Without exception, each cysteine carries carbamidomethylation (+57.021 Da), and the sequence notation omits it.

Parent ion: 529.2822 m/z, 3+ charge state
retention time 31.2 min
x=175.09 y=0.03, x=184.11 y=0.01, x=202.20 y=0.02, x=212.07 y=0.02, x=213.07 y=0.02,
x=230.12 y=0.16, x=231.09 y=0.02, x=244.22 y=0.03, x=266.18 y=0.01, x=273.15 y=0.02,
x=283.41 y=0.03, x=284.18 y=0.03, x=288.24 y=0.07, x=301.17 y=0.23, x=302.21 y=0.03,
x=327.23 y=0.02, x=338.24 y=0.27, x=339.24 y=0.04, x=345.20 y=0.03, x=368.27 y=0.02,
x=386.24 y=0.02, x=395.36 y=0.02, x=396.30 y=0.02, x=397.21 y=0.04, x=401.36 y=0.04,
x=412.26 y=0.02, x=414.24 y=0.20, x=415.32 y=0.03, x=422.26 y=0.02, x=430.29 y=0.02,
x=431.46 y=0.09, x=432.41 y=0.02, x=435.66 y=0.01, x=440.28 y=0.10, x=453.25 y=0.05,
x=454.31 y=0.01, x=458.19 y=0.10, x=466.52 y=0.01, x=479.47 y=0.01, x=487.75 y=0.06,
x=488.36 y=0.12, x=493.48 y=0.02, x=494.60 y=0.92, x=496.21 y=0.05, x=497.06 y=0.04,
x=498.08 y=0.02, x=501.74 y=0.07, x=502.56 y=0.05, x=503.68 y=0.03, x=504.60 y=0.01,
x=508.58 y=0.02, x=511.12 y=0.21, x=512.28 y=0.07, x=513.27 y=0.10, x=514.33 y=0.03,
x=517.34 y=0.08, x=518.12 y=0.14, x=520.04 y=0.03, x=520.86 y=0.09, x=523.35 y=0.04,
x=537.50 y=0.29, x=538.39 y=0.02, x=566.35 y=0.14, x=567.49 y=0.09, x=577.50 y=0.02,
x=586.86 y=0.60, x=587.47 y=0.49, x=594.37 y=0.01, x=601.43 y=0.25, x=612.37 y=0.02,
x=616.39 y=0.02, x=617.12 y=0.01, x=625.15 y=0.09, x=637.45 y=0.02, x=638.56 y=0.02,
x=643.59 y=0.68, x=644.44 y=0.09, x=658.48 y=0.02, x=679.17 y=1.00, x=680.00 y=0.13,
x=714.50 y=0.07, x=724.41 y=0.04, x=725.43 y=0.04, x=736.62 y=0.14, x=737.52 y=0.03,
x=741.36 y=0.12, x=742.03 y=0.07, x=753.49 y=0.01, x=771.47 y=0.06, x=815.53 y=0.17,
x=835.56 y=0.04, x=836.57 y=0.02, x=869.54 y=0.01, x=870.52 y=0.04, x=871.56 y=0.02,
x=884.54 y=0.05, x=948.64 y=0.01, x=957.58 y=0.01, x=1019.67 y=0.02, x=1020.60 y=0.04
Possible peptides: {"NDALVVLHSALDYR": 0.99}
Monoisotopic mass: 1584.8260 Da | Precursor error: -0.8 ppm | Backbone bonds with an ion: 12 of 13 | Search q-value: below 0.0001 | Measured neutral mass: 1584.825 Da | Order not fixed by the main ion series: S9-A10
What each peak is: 175.09 (y1), 338.24 (y2), 453.25 (y3), 566.35 (y4), 724.41 (y6), 431.46 (y7^2+), 487.75 (y8^2+), 537.50 (y9^2+), 586.86 (y10^2+), 643.59 (y11^2+), 679.17 (y12^2+), 736.62 (y13^2+), 230.12 (b2), 301.17 (b3), 414.24 (b4), 513.27 (b5), 612.37 (b6), 1020.60 (b10), 511.12 (b10^2+), 625.15 (b12^2+), 213.07 (b2-NH3), 396.30 (b4-H2O), 397.21 (b4-NH3), 202.20 (a2), 415.32 (b4 isotope), 454.31 (y3 isotope), 514.33 (b5 isotope)

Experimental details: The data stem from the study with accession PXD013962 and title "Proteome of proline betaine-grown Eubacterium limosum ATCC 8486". The sample was prepared from Eubacterium limosum. Recorded for this sample: strain: ATCC 8486; material: cells; medium: defined medium with 50 mM proline betaine; treatment: growth substrate proline betaine. Peptides were produced with trypsin as the protease. Instrument used: Orbitrap Fusion. Fragments were measured at unit resolution, so match them within 0.5 m/z.